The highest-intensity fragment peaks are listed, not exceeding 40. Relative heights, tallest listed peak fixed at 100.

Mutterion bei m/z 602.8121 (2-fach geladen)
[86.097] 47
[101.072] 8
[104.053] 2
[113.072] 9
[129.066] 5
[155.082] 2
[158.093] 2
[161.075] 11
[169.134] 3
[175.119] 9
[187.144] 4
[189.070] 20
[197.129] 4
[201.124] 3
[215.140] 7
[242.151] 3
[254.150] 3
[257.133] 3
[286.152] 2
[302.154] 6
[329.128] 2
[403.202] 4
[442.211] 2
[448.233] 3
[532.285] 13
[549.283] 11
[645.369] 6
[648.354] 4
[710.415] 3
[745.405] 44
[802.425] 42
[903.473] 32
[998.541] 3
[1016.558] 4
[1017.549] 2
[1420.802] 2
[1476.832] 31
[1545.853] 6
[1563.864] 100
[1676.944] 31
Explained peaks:
86.097: L/I immonium
104.053: M immonium
155.082: internal GP
158.093: y1-NH3
161.075: a2
169.134: internal PV-CO
175.119: y1
187.144: internal LT-CO
189.070: b2
197.129: internal PV
201.124: internal VT
215.140: internal LT
254.150: internal GPV
302.154: b3
403.202: b4
442.211: b5-H2O
448.233: y3
549.283: y4
648.354: y5
745.405: y6
802.425: y7
903.473: y8
998.541: y9-H2O
1016.558: y9
Proposed sequence: GMLTGPVTC(+57.02)LR, probability 99%
Formula: C50H89N15O15S2
Matched intensity: 55%
Backbone bonds with an ion: 8 of 10
Protein match: 5-methyltetrahydropteroyltriglutamate--homocysteine S-methyltransferase (SMACR_05345, A0A8S8ZWH3)
Location: 560-570
Precursor neutral mass: 1203.610 Da
Order not shown by the fragments: G1-M2, C9-L10

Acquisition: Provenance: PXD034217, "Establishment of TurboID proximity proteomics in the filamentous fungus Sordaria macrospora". The sample was obtained from Sordaria macrospora. Experimental condition: material: mycelium; medium: Sordaria Westergaard's medium with 50 nM biotin and 40 mg/L arginine; time: 4 days growth; treatment: biotin boost 10 µM, 30 min; extract: biotin affinity purification (Strep-Tactin). Protease for the digest: trypsin. Data were collected on Q Exactive HF. Where isotope peaks gave a fragment's charge, it was converted to its singly charged m/z.